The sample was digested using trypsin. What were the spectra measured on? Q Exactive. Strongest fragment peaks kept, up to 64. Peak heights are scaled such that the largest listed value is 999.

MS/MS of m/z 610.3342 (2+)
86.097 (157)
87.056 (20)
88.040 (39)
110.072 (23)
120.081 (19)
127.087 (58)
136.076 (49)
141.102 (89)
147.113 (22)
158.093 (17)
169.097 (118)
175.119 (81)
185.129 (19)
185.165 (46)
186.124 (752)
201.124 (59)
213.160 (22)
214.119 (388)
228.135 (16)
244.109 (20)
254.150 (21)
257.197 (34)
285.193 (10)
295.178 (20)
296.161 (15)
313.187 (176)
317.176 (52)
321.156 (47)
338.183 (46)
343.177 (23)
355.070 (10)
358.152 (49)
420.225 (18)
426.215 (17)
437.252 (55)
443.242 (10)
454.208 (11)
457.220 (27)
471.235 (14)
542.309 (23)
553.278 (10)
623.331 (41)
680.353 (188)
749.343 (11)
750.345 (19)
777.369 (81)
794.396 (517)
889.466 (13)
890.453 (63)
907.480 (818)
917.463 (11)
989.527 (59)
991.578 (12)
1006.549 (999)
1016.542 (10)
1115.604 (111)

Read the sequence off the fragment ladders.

The uncharged mass of the precursor at m/z 610.3342 (2+) is 1218.654 Da.

y series, C-terminal end first, starting from the mass of water plus a proton (19.018):
y1 175.119: +156.101 = R
y2 338.183: +163.064 = Y
y3 437.252: +99.069 = V
y4 623.331: +186.079 = W
y5 680.353: +57.022 = G
y6 794.396: +114.043 = N
y7 907.480: +113.084 = L/I
y8 1006.549: +99.069 = V
Delta (MH+ - last y): 213.11 = a gap (could be G + R, or N + V, in either order)

The b series goes from the N-terminus, and its starting value is a proton (1.007):
b2 214.119: +213.112 = a gap (could be G + R, or N + V, in either order)
b3 313.187: +99.068 = V

From these steps alone: {213.112}VLNGWVYR. Any L could be I.

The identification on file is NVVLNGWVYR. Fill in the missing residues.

213.112 = NV (calculated 213.111)
Peptide mass: 1218.651 Da (calculated).

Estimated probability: 99%
Peak annotations: y1 (175.119), y2 (338.183), y3 (437.252), y4 (623.331), y5 (680.353), y6 (794.396), y7 (907.480), y8 (1006.549), b2 (214.119), b3 (313.187), y1-NH3 (158.093), y2-NH3 (321.156), y3-NH3 (420.225), y6-NH3 (777.369), y7-NH3 (890.453), y8-NH3 (989.527), b3-H2O (295.178), b3-NH3 (296.161), a1 (87.056), a2 (186.124), a3 (285.193), int. VL-CO (185.165), int. VL (213.160), int. LN (228.135), int. GW (244.109), int. GWV (343.177), int. NGW (358.152), int. NGWV (457.220), int. LNGW (471.235), immonium L/I (86.097), immonium Y (136.076)